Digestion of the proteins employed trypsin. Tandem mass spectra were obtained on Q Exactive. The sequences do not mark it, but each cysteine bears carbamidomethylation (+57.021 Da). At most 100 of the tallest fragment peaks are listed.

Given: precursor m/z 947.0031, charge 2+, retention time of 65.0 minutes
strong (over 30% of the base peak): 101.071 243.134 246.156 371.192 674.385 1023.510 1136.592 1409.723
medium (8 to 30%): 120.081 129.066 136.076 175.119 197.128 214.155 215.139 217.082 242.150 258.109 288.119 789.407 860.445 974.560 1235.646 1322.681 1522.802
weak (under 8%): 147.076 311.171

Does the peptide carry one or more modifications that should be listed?
The answer is no.

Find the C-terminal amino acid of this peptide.
Arginine [R].

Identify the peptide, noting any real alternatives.
1. LEQISSVIYADSLIDAR - 99%

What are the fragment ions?
175.119 y1, 246.156 y2, 674.385 y6, 789.407 y7, 860.445 y8, 1023.510 y9, 1136.592 y10, 1322.681 y12, 1409.723 y13, 1522.802 y14, 243.134 b2, 371.192 b3, 215.139 a2, 214.155 internal QI-CO, 242.150 internal QI, 258.109 internal EQ, 101.071 immonium Q, 136.076 immonium Y

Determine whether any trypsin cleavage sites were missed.
No, none.